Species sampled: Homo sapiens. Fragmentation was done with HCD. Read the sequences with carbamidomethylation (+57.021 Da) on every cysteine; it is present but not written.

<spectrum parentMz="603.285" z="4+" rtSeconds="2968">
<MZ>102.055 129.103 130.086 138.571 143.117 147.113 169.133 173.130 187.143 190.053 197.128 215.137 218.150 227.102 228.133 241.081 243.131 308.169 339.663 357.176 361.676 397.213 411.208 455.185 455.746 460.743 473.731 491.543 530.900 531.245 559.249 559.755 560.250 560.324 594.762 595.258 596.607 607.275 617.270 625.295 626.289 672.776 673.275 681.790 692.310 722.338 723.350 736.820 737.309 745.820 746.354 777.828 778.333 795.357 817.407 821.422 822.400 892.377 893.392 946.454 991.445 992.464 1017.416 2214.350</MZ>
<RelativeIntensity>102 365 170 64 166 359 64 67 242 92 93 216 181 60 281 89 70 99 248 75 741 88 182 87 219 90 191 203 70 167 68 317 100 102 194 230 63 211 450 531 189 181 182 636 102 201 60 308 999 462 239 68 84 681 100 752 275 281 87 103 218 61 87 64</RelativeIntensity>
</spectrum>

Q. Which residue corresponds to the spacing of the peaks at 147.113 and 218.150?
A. The gap is 71.037, which matches alanine (A), residue mass 71.037.

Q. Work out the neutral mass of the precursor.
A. The calculation (m/z − 1.00728) × 4 returns 2409.111 Da.

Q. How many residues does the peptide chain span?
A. Residue count: 23.

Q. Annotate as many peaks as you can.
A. 102.055 immonium E; 129.103 y1-H2O; 130.086 y1-NH3; 143.117 a2; 147.113 y1; 169.133 PV-CO internal; 197.128 PV internal; 218.150 y2; 227.102 EP internal; 228.133 VQ internal; 308.169 b3; 357.176 VQE internal; 361.676 b7++; 411.208 b8++; 455.185 HSTE internal; 460.743 b9++; 473.731 y9++; 531.245 y10++; 559.755 y11++; 560.324 y5; 607.275 b6-H2O; 617.270 y12++; 625.295 b6; 672.776 y13-H2O++; 673.275 y13-NH3++; 681.790 y13++; 722.338 b7; 736.820 y14-H2O++; 737.309 y14-NH3++; 745.820 y14++; 795.357 y15++; 817.407 y8; 821.422 b8; 946.454 y9

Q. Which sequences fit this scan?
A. AVHSTEPVVQEN(deam)GDEAGEGREAK (confidence 99%)